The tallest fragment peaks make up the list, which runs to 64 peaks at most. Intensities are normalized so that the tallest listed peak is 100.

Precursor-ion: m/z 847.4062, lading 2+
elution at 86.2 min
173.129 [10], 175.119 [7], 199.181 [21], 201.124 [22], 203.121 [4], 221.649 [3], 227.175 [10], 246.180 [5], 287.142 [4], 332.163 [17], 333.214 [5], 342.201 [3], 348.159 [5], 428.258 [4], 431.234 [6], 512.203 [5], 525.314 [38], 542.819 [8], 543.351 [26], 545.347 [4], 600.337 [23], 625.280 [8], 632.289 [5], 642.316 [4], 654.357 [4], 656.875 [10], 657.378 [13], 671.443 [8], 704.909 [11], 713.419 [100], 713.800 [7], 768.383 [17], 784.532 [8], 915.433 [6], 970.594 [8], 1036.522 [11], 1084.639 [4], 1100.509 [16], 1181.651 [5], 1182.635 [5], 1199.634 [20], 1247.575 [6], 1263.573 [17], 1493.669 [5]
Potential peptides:
- TVMVYGQM[Oxidation]NEPPGVR - very high
Modified residues: oxidation on M8 | Calculated mass: 1692.7964 Da | Precursor mass error: +0.9 ppm | Matched intensity: 30% | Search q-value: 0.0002 | Protein match: ATP synthase subunit beta (atpD, O67828) | Protein's organism: Aquifex aeolicus | Observed mass: 1692.798 Da
Fragment ions: 173.129 -> a2, 175.119 -> y1, 201.124 -> b2, 332.163 -> b3, 428.258 -> y4, 431.234 -> b4, 525.314 -> y5, 632.289 -> y11(2+), 654.357 -> y6, 915.433 -> y8, 1100.509 -> y10, 1263.573 -> y11, 1493.669 -> y13

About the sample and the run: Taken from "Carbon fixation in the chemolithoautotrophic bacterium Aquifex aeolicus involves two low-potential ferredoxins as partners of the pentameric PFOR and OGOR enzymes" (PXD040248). Sample organism: Aquifex aeolicus. Conditions of this sample: strain: VF5; material: cells; medium: SME mineral medium with thiosulfate under H2/CO2; time: late exponential phase; extract: total protein extract (5% SDS), S-Trap digestion. enzyme=trypsin. MS/MS on Q Exactive, fragmentation by HCD.